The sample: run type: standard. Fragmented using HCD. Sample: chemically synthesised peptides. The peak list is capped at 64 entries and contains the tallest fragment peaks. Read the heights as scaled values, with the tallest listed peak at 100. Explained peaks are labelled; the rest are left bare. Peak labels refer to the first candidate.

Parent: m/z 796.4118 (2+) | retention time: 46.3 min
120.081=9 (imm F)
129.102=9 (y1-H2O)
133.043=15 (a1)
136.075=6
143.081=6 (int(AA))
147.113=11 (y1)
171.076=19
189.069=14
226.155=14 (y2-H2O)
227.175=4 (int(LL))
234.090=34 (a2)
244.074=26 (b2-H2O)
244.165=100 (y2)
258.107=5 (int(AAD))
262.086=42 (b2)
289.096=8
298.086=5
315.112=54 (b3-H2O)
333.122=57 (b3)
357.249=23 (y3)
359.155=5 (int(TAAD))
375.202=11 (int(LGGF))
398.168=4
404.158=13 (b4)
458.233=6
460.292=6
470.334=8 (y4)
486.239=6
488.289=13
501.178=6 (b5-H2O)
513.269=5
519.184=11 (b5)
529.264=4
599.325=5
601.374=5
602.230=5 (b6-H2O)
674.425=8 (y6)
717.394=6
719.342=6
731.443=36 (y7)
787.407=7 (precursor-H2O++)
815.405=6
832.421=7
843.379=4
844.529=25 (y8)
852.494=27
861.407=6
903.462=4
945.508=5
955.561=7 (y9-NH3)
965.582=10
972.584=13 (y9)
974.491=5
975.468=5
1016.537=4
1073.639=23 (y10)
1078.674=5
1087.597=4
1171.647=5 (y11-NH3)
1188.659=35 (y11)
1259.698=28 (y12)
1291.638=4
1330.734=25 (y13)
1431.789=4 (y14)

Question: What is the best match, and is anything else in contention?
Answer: C[+57.0215]TAADTQLGGFLLPK (99%)

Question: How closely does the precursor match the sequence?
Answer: m/z (calc) = 796.4111; error = +0.9 ppm.

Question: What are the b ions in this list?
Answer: b2, b3, b4 and b5.

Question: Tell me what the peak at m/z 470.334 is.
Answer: What appears at m/z 470.334 is y4, namely the last 4 residues (LLPK), charge 1+.